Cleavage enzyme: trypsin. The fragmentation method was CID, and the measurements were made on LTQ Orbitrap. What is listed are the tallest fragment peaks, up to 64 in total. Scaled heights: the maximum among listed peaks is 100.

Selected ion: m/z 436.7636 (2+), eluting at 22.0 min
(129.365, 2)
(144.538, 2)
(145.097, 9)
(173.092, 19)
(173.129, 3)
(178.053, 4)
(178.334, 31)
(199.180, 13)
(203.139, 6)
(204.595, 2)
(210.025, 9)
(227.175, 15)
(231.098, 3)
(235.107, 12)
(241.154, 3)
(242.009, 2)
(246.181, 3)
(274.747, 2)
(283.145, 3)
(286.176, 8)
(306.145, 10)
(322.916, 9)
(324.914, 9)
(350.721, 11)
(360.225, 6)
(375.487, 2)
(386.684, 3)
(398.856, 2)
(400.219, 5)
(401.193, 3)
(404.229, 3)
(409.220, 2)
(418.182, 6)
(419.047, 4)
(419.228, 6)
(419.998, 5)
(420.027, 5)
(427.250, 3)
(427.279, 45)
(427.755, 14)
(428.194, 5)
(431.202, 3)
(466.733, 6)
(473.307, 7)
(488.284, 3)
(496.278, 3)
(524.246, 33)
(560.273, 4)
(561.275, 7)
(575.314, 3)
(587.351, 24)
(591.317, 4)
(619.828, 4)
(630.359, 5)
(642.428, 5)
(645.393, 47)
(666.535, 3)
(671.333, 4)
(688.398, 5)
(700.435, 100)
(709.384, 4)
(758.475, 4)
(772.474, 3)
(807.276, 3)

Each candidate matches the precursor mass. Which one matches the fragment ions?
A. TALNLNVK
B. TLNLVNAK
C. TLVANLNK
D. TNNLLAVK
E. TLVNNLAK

TALNLNVK, labeled A.

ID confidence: very high
Fragment annotation:
a2	145.097
b2	173.092
y2	246.181
b3	286.176
y6^2+	350.721
y3	360.225
b4	400.219
prec-H2O^2+	427.755
y4	473.307
b5-NH3	496.278
y5	587.351
y6	700.435
b7-NH3	709.384